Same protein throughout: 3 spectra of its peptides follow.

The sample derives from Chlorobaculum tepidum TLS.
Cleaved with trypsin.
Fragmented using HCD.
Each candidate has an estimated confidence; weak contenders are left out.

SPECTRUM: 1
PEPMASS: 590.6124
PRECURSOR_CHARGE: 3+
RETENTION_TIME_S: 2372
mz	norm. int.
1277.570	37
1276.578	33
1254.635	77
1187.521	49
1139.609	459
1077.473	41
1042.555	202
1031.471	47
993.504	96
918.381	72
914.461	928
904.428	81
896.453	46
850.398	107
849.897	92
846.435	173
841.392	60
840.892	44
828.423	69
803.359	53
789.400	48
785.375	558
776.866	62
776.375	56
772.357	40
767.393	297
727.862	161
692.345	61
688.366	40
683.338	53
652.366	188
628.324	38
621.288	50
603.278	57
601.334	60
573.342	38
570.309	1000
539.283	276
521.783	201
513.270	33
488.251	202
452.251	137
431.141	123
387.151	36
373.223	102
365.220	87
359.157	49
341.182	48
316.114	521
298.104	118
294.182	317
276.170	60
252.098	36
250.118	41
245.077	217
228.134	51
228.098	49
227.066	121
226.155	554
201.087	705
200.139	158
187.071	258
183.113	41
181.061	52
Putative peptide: AEDAEDPKFDISSAFK
Confidence: 0.99
Interpreted peaks:
183.113,y3++
187.071,int DA
201.087,b2+
226.155,int PK
227.066,int ED-H2O
245.077,int ED
276.170,y2-H2O+
294.182,y2+
298.104,b3-H2O+
316.114,b3+
341.182,int DPK
359.157,a4+
365.220,y3+
373.223,int PKF
387.151,b4+
431.141,int DAED
452.251,y4+
488.251,int DPKF
513.270,y9-NH3++
521.783,y9++
539.283,y5+
570.309,y10++
601.334,int PKFDI
652.366,y6+
683.338,y12-H2O++
688.366,int PKFDIS
692.345,y12++
727.862,y13++
767.393,y7+
776.375,y14-H2O++
776.866,y14-NH3++
785.375,y14++
803.359,b15-H2O++
840.892,y15-H2O++
841.392,y15-H2O++ 13C
849.897,y15++
850.398,y15++ 13C
896.453,y8-H2O+
914.461,y8+
1042.555,y9+
1139.609,y10+
1254.635,y11+

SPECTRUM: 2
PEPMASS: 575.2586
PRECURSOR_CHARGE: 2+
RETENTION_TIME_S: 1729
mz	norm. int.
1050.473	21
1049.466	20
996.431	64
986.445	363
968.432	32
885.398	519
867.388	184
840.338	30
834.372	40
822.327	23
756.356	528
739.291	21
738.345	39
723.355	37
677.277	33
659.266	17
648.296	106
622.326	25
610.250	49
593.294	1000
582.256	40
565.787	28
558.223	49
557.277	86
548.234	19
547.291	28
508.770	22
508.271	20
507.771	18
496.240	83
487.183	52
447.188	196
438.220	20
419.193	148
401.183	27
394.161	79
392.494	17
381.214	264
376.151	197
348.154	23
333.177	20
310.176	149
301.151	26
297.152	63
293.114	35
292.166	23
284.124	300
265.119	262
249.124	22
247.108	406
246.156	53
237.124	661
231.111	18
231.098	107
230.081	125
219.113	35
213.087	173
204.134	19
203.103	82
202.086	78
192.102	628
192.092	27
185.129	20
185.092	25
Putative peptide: YTEYPDAYK
Confidence: 0.99
Interpreted peaks:
185.092,int PD-CO
203.103,int TE-CO
213.087,int PD
231.098,int TE
237.124,a2+
247.108,b2-H2O+
265.119,b2+
284.124,int PDA
292.166,y2-H2O+
293.114,int EY
297.152,y5++
310.176,y2+
376.151,b3-H2O+
381.214,y3+
394.161,b3+
447.188,int YPDA
496.240,y4+
593.294,y5+
738.345,y6-H2O+
756.356,y6+
822.327,b7-H2O+
840.338,b7+
867.388,y7-H2O+
885.398,y7+
968.432,y8-H2O+
986.445,y8+

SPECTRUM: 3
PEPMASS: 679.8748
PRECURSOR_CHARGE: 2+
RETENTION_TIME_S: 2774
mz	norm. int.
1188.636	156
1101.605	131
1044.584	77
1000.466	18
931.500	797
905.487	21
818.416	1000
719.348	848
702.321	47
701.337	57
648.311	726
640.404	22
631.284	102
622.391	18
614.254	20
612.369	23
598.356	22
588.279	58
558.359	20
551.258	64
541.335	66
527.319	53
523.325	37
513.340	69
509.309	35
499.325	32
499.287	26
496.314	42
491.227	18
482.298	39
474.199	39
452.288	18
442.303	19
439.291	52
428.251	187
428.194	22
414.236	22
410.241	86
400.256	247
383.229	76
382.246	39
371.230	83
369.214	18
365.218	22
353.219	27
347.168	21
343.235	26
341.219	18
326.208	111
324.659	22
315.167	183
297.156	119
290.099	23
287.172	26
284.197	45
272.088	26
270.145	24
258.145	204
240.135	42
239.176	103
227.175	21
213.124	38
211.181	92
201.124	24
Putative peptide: GISGLLVAPGFGDR
Confidence: 0.99
Interpreted peaks:
201.124,int IS
227.175,int LL
240.135,b3-H2O+
258.145,b3+
284.197,int GLL
287.172,a4+
297.156,b4-H2O+
315.167,b4+
347.168,y3+
371.230,int ISGL
400.256,a5+
410.241,b5-H2O+
428.251,b5+
474.199,int PGFGD
513.340,a6+
523.325,b6-H2O+
541.335,b6+
551.258,y5+
622.391,b7-H2O+
631.284,y6-NH3+
640.404,b7+
648.311,y6+
701.337,y7-H2O+
702.321,y7-NH3+
719.348,y7+
818.416,y8+
931.500,y9+
1044.584,y10+
1101.605,y11+
1188.636,y12+

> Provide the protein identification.
CTP synthase (pyrG, P59040).

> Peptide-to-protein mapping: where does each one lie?
YTEYPDAYK (306-314), AEDAEDPKFDISSAFK (338-353), GISGLLVAPGFGDR (354-367).

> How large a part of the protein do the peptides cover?
7%, that is 39 of 565 residues.